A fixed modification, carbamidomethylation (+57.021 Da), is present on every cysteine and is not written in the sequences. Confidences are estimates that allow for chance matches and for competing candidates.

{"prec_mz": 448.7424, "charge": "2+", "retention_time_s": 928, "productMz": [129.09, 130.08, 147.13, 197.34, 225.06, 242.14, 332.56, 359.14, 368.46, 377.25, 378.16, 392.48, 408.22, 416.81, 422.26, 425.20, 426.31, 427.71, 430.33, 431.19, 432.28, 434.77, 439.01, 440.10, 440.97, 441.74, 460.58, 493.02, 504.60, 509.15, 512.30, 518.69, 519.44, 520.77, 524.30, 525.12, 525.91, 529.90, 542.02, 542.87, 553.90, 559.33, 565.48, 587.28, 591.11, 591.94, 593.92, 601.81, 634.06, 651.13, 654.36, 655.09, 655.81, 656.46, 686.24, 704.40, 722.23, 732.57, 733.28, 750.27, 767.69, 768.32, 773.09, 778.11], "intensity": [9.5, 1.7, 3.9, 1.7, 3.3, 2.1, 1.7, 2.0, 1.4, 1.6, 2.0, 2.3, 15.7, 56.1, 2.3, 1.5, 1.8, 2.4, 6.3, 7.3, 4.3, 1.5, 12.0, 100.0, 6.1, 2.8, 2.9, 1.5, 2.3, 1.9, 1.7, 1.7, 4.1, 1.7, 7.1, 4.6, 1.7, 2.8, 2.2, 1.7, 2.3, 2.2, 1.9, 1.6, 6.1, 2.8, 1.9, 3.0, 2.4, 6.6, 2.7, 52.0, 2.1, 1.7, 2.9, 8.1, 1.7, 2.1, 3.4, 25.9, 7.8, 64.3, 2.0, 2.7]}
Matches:
1) KIMM[+15.9949]MVK: 0.85
2) KIMMM[+15.9949]VK: 0.10
Molecular formula: C38H73N9O9S3; Theoretical neutral mass: 895.4693 Da; Mass error: +1.0 ppm; Intensity explained: 56%; Bonds covered: 5 of 6; Protein match: 6-phosphogluconate dehydrogenase, decarboxylating (C8U37_10721, A0A2T5ILF1); Protein positions: 69-75; Organism: Trichococcus patagoniensis; Neutral mass: 895.470 Da
Peak annotations, assuming the first: {"129.09": "y_1-H2O", "147.13": "y_1", "225.06": "b_2-NH3", "242.14": "b_2", "359.14": "y_3-H2O", "440.10": "prec-H2O^2+", "524.30": "y_4", "651.13": "b_5", "655.09": "y_5", "733.28": "b_6-NH3", "750.27": "b_6", "768.32": "y_6"}

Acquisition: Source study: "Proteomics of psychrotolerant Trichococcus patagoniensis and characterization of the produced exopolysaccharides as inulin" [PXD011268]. Species of origin: Trichococcus patagoniensis. Conditions of this sample: strain: DSM 18806T; material: cells; treatment: growth at 30 °C; extract: French press lysate, in-gel tryptic digest; fraction: gel slice b. enzyme=trypsin. Instrument: LTQ Orbitrap; fragmentation: CID. MS2 resolution: low (0.5 m/z tolerance).